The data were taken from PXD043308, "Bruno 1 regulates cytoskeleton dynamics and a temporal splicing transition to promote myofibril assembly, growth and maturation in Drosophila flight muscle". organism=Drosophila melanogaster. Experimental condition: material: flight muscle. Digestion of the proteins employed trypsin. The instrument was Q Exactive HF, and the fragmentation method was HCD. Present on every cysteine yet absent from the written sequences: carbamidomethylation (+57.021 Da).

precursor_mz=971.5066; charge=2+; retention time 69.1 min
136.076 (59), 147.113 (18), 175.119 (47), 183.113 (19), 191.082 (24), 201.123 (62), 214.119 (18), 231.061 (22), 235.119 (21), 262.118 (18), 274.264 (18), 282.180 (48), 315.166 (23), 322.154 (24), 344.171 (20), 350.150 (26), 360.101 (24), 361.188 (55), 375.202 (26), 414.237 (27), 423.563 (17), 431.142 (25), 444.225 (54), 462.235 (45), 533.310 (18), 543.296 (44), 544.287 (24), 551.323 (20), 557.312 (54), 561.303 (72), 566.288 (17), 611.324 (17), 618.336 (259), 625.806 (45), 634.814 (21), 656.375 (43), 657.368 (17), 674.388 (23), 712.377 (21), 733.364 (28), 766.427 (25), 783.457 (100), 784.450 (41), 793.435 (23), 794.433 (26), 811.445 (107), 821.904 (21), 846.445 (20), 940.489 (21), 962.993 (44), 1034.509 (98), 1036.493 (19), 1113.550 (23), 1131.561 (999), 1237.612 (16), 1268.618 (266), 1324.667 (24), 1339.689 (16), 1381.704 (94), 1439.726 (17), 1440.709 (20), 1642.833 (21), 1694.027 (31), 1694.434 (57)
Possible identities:
1. VTVNFLHPGMIDSGIWR (confidence 99%)
Bond coverage: 11 of 16 | Order taken from the database: V1-T2, G9-M10, S13-W16
Fragment assignments:
mz,ion
175.119,y1
618.336,y5
733.364,y6
846.445,y7
1034.509,y9
1131.561,y10
566.288,y10(2+)
1268.618,y11
634.814,y11(2+)
1381.704,y12
1642.833,y14
821.904,y14(2+)
201.123,b2
414.237,b4
561.303,b5
674.388,b6
811.445,b7
1324.667,b12
344.171,y2-NH3
1113.550,y10-H2O
625.806,y11-H2O(2+)
183.113,b2-H2O
282.180,b3-H2O
543.296,b5-H2O
656.375,b6-H2O
657.368,b6-NH3
793.435,b7-H2O
533.310,a5
962.993,precursor-NH3(2+)
214.119,VN internal
235.119,HP internal
262.118,NF internal
315.166,TVN internal
361.188,VNF internal
375.202,NFL internal
444.225,SGIW internal
462.235,TVNF internal